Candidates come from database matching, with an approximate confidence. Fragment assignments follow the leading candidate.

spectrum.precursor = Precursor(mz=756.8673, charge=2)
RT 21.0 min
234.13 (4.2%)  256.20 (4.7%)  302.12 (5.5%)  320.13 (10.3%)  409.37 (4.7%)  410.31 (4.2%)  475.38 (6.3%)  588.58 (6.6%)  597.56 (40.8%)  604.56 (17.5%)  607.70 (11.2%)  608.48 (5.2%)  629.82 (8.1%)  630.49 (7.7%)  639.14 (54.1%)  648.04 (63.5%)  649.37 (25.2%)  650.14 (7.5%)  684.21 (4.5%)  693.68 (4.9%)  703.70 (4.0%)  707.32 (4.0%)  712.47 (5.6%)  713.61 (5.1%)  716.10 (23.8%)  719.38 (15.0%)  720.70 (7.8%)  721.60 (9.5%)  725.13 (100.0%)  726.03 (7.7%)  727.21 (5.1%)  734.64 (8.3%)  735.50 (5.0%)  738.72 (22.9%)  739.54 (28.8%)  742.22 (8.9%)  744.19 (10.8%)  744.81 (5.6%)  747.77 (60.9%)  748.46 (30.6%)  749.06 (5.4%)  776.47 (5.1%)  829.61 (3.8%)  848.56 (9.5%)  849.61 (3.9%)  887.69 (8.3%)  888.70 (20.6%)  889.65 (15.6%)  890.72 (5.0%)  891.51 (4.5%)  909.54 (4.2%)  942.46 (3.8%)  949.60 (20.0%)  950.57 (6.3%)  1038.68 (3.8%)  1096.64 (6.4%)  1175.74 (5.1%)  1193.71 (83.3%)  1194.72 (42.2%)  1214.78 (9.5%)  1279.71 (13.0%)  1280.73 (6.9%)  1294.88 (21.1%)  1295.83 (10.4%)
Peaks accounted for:
234.13  y2
604.56  y5
719.38  y6
848.56  y7
949.60  y8
1096.64  y9
1193.71  y10
597.56  y10^2
1294.88  y11
648.04  y11^2
721.60  y12^2
320.13  b3
909.54  b8
1038.68  b9
1279.71  b11
1175.74  y10-18
639.14  y11-18^2
302.12  b3-18
776.47  b7-18
747.77  prec-18^2
849.61  y7 13C
950.57  y8 13C
1194.72  y10 13C
1280.73  b11 13C
1295.83  y11 13C
Top hit: AM[Oxidation]TPFTEDEKISK
Match probability: 0.99
Other possibilities: none
Elemental formula: C65H105N15O24S; Calculated monoisotopic mass: 1511.7178 Da; Intensity explained: 53%; Source protein: Lactate utilization protein B (lutB, O07021); Position in protein: 428-440; Taxon: Bacillus subtilis; Measured neutral mass: 1511.720 Da; Residues whose order the peaks leave open: K10-I11, S12-K13

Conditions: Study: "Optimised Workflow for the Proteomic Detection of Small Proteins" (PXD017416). This sample is of Bacillus subtilis subsp. subtilis str. 168 origin. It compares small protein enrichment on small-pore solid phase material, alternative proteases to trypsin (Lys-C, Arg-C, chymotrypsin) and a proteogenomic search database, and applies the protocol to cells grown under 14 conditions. Conditions of this sample: strain: 168 trp+; material: cells (intracellular proteins); extract: Arg-C digest; method: LTQ Orbitrap Elite, CID. The protease used was trypsin. Fragmentation = CID. Fragment m/z values are accurate only to about 0.5.